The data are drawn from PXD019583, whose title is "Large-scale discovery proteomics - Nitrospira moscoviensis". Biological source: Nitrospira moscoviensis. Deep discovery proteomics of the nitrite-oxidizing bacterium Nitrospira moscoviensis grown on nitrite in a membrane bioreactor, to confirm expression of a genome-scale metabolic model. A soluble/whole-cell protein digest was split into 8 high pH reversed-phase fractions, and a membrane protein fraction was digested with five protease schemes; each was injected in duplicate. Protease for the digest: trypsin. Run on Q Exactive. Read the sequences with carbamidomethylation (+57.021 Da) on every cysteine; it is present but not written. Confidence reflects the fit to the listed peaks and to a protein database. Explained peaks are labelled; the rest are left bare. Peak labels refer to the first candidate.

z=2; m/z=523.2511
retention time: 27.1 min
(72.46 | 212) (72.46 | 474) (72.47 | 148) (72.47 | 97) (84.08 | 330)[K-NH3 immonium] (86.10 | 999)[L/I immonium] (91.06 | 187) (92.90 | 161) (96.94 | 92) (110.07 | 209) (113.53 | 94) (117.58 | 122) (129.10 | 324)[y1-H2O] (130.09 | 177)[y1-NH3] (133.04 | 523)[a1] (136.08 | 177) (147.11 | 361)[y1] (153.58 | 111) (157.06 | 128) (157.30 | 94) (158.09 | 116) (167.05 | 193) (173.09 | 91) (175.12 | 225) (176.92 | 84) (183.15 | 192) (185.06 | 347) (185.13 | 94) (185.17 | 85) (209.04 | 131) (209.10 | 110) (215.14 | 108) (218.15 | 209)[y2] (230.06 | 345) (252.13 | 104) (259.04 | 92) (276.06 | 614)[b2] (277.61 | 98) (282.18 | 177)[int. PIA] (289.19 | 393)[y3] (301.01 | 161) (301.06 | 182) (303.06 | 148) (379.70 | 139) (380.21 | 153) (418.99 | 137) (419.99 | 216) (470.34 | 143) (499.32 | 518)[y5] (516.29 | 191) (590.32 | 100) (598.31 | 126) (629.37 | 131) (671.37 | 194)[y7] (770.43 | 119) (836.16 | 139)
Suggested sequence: CDVGDPIAAK, probability 99%
Modified residues: only the fixed ones
Mass error: -3.2 ppm
Backbone bonds with an ion: 6 of 9
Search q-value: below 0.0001
Protein: 3-oxoacyl-(Acyl-carrier-protein) reductase (fabG, A0A0K2GHN6)
Residues: 60-69
Taxon: Nitrospira moscoviensis
Precursor neutral mass: 1044.488 Da
Residues the ladder does not order: C1-D2, G4-D5, P6-I7